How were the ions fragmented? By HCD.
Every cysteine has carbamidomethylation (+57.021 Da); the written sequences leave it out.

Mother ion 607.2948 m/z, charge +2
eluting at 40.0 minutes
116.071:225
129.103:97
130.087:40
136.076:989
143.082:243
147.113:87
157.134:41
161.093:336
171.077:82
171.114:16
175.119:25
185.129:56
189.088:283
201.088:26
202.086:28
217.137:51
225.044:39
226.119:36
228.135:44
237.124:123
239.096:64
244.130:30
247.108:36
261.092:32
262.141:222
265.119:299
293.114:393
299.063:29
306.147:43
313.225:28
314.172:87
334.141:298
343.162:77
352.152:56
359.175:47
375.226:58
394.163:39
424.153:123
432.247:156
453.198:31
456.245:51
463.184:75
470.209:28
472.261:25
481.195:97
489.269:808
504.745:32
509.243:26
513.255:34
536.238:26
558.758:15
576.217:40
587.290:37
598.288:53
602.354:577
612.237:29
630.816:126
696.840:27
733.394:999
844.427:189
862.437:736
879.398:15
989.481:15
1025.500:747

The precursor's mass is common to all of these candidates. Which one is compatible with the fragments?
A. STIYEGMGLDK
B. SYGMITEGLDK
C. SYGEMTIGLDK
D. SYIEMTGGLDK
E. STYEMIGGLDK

E, STYEMIGGLDK. Compare the matched b and y ions: 7 for A, 4 for B, 4 for C, 5 for D and 14 for E.

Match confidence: 0.99
What each peak is:
* 147.113 = y1
* 262.141 = y2
* 375.226 = y3
* 432.247 = y4
* 489.269 = y5
* 602.354 = y6
* 733.394 = y7
* 862.437 = y8
* 1025.500 = y9
* 513.255 = y9++
* 189.088 = b2
* 352.152 = b3
* 481.195 = b4
* 612.237 = b5
* 129.103 = y1-H2O
* 130.087 = y1-NH3
* 244.130 = y2-H2O
* 844.427 = y8-H2O
* 504.745 = y9-NH3++
* 171.077 = b2-H2O
* 334.141 = b3-H2O
* 463.184 = b4-H2O
* 161.093 = a2
* 453.198 = a4
* 598.288 = prec-H2O++
* 171.114 = internal IG
* 228.135 = internal IGG
* 237.124 = internal TY-CO
* 247.108 = internal TY-H2O
* 261.092 = internal EM
* 265.119 = internal TY
* 293.114 = internal YE
* 343.162 = internal GGLD
* 359.175 = internal MIGG
* 394.163 = internal TYE
* 424.153 = internal YEM
* 136.076 = immonium Y